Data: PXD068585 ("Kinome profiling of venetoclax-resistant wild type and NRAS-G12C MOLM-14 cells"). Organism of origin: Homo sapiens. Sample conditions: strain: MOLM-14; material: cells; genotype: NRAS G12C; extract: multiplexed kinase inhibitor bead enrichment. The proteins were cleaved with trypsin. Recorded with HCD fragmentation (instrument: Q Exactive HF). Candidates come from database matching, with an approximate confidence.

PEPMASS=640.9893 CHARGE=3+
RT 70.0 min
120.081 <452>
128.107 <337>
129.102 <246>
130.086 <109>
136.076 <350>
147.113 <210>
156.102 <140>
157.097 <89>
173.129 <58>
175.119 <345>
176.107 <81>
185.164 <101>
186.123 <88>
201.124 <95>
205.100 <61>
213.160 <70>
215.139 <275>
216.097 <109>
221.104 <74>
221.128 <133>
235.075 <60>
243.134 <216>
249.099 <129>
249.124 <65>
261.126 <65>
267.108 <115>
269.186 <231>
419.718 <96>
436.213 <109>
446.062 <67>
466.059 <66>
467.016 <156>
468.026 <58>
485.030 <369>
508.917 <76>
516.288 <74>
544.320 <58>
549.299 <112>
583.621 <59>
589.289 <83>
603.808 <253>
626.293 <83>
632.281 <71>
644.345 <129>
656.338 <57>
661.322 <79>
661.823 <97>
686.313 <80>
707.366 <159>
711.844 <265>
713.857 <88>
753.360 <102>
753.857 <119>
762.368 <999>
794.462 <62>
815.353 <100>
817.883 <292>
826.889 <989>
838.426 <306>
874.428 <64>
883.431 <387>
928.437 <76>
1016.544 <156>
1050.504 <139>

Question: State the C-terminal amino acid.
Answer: Arginine, written R.

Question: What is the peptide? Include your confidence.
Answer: [+42.0106]-LLETTDRPDGHQNNLR
Posterior probability: 85%
Not ruled out: something unlisted (confidence 15%)

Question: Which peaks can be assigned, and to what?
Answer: 762.368 -> y(13)²⁺ | 826.889 -> y(14)²⁺ | 883.431 -> y(15)²⁺ | 175.119 -> y(1) | 128.107 -> a(1) | 838.426 -> y(7) | 817.883 -> y(14)-H2O²⁺ | 215.139 -> internal LE-CO | 711.844 -> y(12)²⁺ | 603.808 -> y(10)²⁺ | 269.186 -> b(2) | 243.134 -> internal LE | 156.102 -> b(1) | 1050.504 -> y(9) | 644.345 -> y(5) | 753.857 -> y(13)-NH3²⁺ | 753.360 -> y(13)-H2O²⁺ | 661.823 -> y(11)²⁺+i | 419.718 -> y(7)²⁺ | 589.289 -> y(15)³⁺ | 661.322 -> y(11)²⁺ | 516.288 -> y(4) | 874.428 -> y(15)-H2O²⁺